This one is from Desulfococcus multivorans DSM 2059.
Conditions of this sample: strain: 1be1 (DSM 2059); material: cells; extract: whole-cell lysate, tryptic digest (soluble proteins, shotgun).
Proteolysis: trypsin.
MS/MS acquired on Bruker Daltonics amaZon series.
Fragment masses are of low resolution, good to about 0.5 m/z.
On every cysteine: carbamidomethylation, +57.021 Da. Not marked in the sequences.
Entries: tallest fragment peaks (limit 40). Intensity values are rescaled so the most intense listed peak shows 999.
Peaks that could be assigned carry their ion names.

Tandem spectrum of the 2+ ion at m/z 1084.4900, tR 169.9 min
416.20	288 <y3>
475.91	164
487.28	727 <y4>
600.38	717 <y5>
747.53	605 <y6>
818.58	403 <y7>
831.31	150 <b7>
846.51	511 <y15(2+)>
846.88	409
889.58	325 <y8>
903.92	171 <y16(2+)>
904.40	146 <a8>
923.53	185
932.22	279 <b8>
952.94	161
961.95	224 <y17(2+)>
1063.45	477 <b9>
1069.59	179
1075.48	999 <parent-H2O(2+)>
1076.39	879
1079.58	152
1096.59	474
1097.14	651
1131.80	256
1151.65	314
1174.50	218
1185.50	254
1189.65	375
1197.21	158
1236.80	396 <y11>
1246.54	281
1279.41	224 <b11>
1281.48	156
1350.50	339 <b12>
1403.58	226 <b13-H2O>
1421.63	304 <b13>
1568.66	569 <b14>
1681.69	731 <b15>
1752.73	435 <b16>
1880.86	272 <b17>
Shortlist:
  DMDDPQETMSEAAFLAQLR (99%)
Formula: C90H142N24O34S2
Theoretical neutral mass: 2166.9562 Da
Error: +4.3 ppm
Cleavages seen: 13 of 18
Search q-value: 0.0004
Protein match: Pyridine nucleotide-disulfide oxidoreductase, FAD/NAD(P)-binding domain containing protein (dsmv_2460, S7TSM6)
Position in protein: 6-24
Organism: Desulfococcus multivorans
Stretches of unproven order: D1-M2, P5-E7, S10-E11, L18-R19